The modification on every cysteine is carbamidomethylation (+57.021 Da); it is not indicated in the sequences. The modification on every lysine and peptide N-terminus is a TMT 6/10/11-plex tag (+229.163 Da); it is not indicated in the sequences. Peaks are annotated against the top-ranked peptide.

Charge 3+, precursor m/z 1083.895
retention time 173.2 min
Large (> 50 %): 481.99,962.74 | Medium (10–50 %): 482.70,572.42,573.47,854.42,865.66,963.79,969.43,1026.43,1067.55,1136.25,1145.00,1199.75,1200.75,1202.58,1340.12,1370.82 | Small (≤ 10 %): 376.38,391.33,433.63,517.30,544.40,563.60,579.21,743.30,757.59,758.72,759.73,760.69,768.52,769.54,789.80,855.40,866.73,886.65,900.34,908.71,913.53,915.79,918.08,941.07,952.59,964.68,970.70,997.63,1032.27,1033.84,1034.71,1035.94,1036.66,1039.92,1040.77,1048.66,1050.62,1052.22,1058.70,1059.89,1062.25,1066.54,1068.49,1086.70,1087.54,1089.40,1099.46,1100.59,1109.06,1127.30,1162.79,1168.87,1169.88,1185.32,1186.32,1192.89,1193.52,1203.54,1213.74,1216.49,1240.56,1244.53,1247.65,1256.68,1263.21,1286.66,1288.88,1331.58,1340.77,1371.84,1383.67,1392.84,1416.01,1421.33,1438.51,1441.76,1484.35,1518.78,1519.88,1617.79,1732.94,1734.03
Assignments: 376.38 -> y1 +K; 572.42 -> y3 +PV; 768.52 -> y5 +PV; 865.66 -> y6 +P; 962.74 -> y7 +P; 481.99 -> y7++; 1033.84 -> y8 +A; 1162.79 -> y9 +E; 997.63 -> y16++; 1026.43 -> y17++ +G; 544.40 -> b3 +QSV; 757.59 -> b5 +NV; 886.65 -> b6 +E; 1086.70 -> b8 +SI; 1199.75 -> b9 +L; 1256.68 -> b10 +G; 1370.82 -> b11 +N; 1617.79 -> b13 +SC; 1732.94 -> b14 +D; 1109.06 -> b18++; 1145.00 -> b19++ +A; 1340.12 -> b23++; 573.47 -> y3 isotope; 769.54 -> y5 isotope; 866.73 -> y6 isotope; 963.79 -> y7 isotope; 1200.75 -> b9 isotope; 1371.84 -> b11 isotope
ID: QSVNVESILGNSCDPEEEAPPPVPVK
Certainty: 99%
Mods: only the fixed ones
Chemical formula: C135[13C]8H231N33[15N]2O48S
Calculated mass: 3248.6641 Da
Share of listed intensity explained: 56%
From protein: Phosphoprotein associated with glycosphingolipid-enriched microdomains 1 (PAG1, Q9NWQ8)
Species: Homo sapiens
Residues the ladder does not order: Q1-V3, N4-V5, S7-I8, S12-C13, P15-E17, P22-V23, P24-V25

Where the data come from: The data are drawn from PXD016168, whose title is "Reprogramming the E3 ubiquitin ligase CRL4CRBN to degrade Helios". Species: Homo sapiens. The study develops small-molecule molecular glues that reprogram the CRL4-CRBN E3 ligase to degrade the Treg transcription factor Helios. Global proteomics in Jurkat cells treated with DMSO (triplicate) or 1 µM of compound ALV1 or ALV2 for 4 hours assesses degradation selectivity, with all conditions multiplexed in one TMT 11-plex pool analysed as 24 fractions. Sample conditions: run type: fraction series; strain: Jurkat; material: cells; health: T-cell acute lymphoblastic leukemia cell line; time: 4 hours; tmt channels: vehicle (DMSO) x3, ALV1 1 µM, ALV2 1 µM; fraction: 23. Peptides were generated by digestion with trypsin. The mass spectrometer used was Orbitrap Fusion Lumos, with CID as the fragmentation method. MS2 resolution: low (0.5 m/z tolerance).